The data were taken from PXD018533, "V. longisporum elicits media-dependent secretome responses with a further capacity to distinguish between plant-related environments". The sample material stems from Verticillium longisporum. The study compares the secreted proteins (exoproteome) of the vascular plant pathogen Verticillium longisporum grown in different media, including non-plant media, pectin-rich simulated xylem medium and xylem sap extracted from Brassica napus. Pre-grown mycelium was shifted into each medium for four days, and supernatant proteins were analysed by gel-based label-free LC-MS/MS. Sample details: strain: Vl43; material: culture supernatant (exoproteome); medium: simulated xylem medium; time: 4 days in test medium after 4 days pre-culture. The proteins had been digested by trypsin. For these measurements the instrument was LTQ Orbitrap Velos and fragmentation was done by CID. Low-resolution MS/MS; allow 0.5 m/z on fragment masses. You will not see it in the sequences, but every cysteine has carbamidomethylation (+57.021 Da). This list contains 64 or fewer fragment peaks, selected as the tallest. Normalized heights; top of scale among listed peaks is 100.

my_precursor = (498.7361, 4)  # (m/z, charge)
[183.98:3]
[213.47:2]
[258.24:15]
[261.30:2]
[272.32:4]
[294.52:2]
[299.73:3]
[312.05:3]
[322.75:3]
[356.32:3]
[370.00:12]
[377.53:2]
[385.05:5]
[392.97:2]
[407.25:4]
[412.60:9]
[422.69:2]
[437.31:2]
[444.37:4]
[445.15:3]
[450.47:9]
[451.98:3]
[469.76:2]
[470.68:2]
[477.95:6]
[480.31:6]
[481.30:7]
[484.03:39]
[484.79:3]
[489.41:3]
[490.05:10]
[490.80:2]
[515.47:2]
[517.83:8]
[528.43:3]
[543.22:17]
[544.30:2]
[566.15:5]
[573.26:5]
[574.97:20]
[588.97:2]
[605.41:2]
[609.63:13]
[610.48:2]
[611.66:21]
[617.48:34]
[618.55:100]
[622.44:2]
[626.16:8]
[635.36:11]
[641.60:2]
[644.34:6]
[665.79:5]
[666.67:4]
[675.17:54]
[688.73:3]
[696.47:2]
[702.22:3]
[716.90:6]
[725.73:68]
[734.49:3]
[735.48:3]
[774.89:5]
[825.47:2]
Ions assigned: [(574.97, "y9²⁺"), (618.55, "y10²⁺ +S"), (412.60, "y10³⁺"), (675.17, "y11²⁺ +I"), (450.47, "y11³⁺"), (725.73, "y12²⁺ +T"), (484.03, "y12³⁺"), (617.48, "y15³⁺ +DWV"), (258.24, "b3 +AAD"), (543.22, "b5 +WV"), (644.34, "b6 +T"), (544.30, "b5 iso1")]
Top candidate: AADWVTISNTYFHDHSK 99%
Molecular formula: C90H126N24O28
Monoisotopic mass: 1990.9173 Da
Precursor error: -1.0 ppm
Neutral mass: 1990.915 Da
Residues the ladder does not order: W4-V5, N9-K17